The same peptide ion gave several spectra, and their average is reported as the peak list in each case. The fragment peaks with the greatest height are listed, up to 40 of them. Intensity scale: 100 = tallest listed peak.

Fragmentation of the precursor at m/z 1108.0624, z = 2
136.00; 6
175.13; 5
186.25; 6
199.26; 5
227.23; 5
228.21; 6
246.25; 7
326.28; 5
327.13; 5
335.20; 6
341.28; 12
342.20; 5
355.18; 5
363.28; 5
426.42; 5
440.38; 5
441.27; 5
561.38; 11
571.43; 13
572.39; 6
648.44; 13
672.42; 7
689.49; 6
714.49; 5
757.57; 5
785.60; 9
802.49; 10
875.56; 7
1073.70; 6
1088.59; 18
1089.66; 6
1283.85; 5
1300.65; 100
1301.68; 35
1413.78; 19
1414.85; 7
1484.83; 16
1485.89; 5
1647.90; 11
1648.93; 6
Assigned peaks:
- 175.13: y1 +R
- 335.20: y2 +C(+57.02)
- 561.38: y4 +PE
- 648.44: y5 +S
- 875.56: y7 +NI
- 1088.59: y9 +NV
- 1300.65: y11 +PD
- 1413.78: y12 +I
- 1484.83: y13 +A
- 1647.90: y14 +Y
- 227.23: b2 +IL
- 341.28: b3 +N
- 440.38: b4 +V
- 802.49: b7 +QYA
- 714.49: b6-NH3
- 785.60: b7-NH3
- 199.26: a2
- 1089.66: y9 13C
- 1301.68: y11 13C
- 1414.85: y12 13C
- 1485.89: y13 13C
- 1648.93: y14 13C
Hits:
* ILNVQYAIPDNVNISPEC(+57.02)R (0.99)
Modifications: carbamidomethylation on C18; Monoisotopic mass: 2214.1103 Da; Share of listed intensity explained: 75%; Backbone bonds with an ion: 13 of 18; Order not fixed by the main ion series: P9-D10, N11-V12, N13-I14, P16-E17

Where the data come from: The sample was sourced from Zea mays. Tandem mass spectra were obtained by HCD. Low-resolution MS/MS; allow 0.5 m/z on fragment masses.